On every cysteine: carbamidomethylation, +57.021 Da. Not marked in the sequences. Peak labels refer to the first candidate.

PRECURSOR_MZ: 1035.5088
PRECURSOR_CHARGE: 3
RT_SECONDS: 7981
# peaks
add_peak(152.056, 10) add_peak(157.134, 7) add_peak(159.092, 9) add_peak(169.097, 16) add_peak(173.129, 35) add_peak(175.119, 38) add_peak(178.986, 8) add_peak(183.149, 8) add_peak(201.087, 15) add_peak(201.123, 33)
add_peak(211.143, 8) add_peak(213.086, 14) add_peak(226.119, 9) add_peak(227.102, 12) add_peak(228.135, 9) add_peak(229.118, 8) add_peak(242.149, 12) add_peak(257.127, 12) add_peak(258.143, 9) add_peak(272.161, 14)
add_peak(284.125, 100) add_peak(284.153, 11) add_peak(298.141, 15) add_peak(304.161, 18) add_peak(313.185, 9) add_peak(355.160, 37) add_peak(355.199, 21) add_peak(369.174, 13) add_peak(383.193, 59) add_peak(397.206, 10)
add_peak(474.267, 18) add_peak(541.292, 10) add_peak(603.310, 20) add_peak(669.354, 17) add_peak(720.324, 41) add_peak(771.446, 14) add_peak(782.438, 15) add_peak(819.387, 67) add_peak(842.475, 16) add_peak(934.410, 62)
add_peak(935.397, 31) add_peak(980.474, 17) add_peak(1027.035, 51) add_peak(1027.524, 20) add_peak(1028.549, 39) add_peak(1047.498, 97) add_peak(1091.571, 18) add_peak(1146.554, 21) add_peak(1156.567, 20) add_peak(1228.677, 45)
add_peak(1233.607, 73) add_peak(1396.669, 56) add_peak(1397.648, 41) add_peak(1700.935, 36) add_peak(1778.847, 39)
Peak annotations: [(175.119, "y1"), (228.135, "b3"), (242.149, "int. GAL"), (284.125, "int. PAD"), (304.161, "y2"), (313.185, "int. AGAL"), (355.160, "int. APAD"), (383.193, "int. PADV"), (474.267, "y4"), (541.292, "b6"), (603.310, "y5"), (669.354, "b8"), (782.438, "b9"), (819.387, "y7"), (934.410, "y8"), (1047.498, "y9"), (1146.554, "y10"), (1156.567, "b13"), (1233.607, "y11"), (1396.669, "y12"), (1778.847, "y16")]
Rank 1: VAGALEGALMADGVAPADVYSVLDSEEGIER 0.99
Modified residues: none
Monoisotopic mass: 3103.5020 Da
Bonds covered: 16 of 30
Taxon: Ruegeria pomeroyi
Observed mass: 3103.505 Da

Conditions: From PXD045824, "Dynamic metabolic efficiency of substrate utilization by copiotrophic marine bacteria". The study covers Alteromonas macleodii and Ruegeria pomeroyi DSS-3. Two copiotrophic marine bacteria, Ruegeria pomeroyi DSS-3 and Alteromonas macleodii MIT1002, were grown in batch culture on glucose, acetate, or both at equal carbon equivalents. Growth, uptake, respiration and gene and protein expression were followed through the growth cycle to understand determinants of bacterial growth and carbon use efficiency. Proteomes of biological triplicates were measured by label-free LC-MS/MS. Sample conditions: strain: DSS-3; material: cells; medium: acetate. The protein sample was treated with trypsin for digestion. Mass spectrometer used: Orbitrap Fusion.